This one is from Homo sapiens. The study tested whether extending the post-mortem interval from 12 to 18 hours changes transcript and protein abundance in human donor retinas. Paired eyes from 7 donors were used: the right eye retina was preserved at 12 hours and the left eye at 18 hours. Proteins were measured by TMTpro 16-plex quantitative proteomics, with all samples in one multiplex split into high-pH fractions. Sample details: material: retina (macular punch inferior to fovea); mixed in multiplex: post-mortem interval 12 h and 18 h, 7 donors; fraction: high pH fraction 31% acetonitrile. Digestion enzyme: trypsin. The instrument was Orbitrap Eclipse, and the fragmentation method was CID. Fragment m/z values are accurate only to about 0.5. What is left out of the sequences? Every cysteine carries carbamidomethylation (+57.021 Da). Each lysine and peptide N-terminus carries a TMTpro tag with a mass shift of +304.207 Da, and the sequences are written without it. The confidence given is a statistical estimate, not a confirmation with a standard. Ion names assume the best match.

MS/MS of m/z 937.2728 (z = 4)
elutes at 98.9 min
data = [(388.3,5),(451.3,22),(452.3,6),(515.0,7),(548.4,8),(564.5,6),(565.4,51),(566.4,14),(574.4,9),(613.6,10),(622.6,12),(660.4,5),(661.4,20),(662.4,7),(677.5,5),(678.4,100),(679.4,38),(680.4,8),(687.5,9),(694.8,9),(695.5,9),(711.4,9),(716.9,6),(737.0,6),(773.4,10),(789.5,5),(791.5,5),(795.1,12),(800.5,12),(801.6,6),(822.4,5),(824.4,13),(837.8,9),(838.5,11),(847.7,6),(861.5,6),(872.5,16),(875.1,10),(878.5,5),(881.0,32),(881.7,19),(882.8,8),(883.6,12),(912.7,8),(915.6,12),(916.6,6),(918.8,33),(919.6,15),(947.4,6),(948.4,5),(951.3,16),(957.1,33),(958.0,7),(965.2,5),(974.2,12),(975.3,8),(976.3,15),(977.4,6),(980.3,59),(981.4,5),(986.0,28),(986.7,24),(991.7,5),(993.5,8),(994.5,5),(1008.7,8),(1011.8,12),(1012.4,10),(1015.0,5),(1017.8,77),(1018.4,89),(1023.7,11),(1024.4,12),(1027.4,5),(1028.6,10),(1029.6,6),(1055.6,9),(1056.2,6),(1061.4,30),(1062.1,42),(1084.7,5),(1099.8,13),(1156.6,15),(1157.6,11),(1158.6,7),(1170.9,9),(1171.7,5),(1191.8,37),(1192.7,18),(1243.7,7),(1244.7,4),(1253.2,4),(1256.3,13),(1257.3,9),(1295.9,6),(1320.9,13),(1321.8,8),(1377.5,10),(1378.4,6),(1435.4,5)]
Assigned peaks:
451.3  y1
452.3  y1 M+1
548.4  y2-NH3
565.4  y2
566.4  y2 M+1
574.4  b3
660.4  y3-H2O
661.4  y3-NH3
662.4  y3-NH3 M+1
678.4  y3
679.4  y3 M+1
687.5  b4
791.5  y4
800.5  b5
801.6  b5 M+1
838.5  b13-H2O²⁺
847.7  b13²⁺
861.5  y5-NH3
878.5  y5
915.6  b6
916.6  b6 M+1
991.7  y12²⁺
993.5  y6
994.5  y6 M+1
1028.6  b7
1029.6  b7 M+1
1084.7  y14²⁺
1156.6  b8
1157.6  b8 M+1
1170.9  y16²⁺
1191.8  b17²⁺
1256.3  b18²⁺
1295.9  y18²⁺
1320.9  b19²⁺
1377.5  b20²⁺
Assignment: GLVLLDLQSYDGDAQGKEEIDSILNK, almost certain
Modified residues: only the fixed ones; Calculated mass: 3745.0607 Da; Explained intensity: 35%; Bonds covered: 19 of 25; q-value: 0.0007; Source protein: Spermine synthase (SMS, P52788); Taxon: Homo sapiens; Precursor neutral mass: 3745.062 Da; Stretches of unproven order: G1-V3, S9-Y10, D11-G12, Q15-K17